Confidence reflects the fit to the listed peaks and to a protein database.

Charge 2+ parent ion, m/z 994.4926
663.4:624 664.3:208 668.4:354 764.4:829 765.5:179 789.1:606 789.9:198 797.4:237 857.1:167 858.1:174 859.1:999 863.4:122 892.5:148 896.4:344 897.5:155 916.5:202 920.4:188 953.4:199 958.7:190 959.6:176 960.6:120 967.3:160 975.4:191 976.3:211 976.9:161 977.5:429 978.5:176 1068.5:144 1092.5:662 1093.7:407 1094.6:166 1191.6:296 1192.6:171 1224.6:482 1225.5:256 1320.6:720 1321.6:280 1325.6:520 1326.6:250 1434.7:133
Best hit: GVDPWIEVDGGVTPANAYK
ID confidence: 0.99
Mods: none | Formula: C90H134N22O29 | Theoretical neutral mass: 1986.9687 Da | Precursor error: +1.0 ppm | Intensity explained: 75% | Bond coverage: 10 of 18 | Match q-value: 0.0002 | From protein: ribulose-phosphate 3-epimerase (KP509_30G051300, A0A8T2R2A2) | Protein positions: 225-243 | Organism: Ceratopteris richardii
Assigned peaks:
  663.4 y6
  764.4 y7
  863.4 y8
  920.4 y9
  977.5 y10
  1092.5 y11
  1191.6 y12
  1320.6 y13
  859.1 y16++
  916.5 y17++
  668.4 b6
  797.4 b7
  896.4 b8
  1068.5 b10
  1224.6 b12
  1325.6 b13
  664.3 y6 isotope
  765.5 y7 isotope
  897.5 b8 isotope
  978.5 y10 isotope
  1093.7 y11 isotope
  1192.6 y12 isotope
  1225.5 b12 isotope
  1321.6 y13 isotope
  1326.6 b13 isotope

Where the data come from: The material is from Ceratopteris richardii. Sample conditions: run type: fraction series; material: frond extract; extract: native extract, size exclusion chromatography. Peptides were generated by digestion with trypsin. Which instrument? Orbitrap Fusion. Fragments were measured at unit resolution, so match them within 0.5 m/z.